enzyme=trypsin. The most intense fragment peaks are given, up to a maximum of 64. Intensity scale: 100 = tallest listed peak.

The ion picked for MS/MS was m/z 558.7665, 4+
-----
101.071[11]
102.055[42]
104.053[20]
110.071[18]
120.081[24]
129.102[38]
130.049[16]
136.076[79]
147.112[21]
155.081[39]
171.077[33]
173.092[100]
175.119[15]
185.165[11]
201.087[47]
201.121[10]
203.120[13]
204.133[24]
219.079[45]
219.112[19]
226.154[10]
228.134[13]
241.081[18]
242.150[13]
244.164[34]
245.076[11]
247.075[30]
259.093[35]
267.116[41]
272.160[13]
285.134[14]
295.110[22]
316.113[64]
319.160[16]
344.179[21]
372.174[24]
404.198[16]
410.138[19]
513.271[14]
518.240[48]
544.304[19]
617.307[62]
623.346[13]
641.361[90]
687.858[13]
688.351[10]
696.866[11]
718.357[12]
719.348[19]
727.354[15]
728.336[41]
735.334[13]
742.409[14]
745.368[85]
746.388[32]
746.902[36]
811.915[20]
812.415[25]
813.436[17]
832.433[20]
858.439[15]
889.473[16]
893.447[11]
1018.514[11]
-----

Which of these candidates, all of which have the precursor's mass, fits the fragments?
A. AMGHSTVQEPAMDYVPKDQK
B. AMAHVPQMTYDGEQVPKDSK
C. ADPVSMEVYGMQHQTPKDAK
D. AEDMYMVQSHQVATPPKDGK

Answer: D (AEDMYMVQSHQVATPPKDGK). Per candidate, the matched b and y ions number 1 for A, 1 for B, 1 for C and 13 for D.

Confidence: very high, 99%
Annotation:
101.071 imm Q
102.055 imm E
104.053 imm M
110.071 imm H
129.102 y1-H2O+
136.076 imm Y
147.112 y1+
173.092 a2+
201.087 b2+
204.133 y2+
272.160 int(VAT)
316.113 b3+
319.160 y3+
410.138 int(DMY)
544.304 y5+
623.346 y6-H2O+
641.361 y6+
687.858 y13-H2O++
688.351 y13-NH3++
696.866 y13++
742.409 y7+
746.388 y14++
811.915 y15++
812.415 y15++ 13C
813.436 y8+
893.447 y16++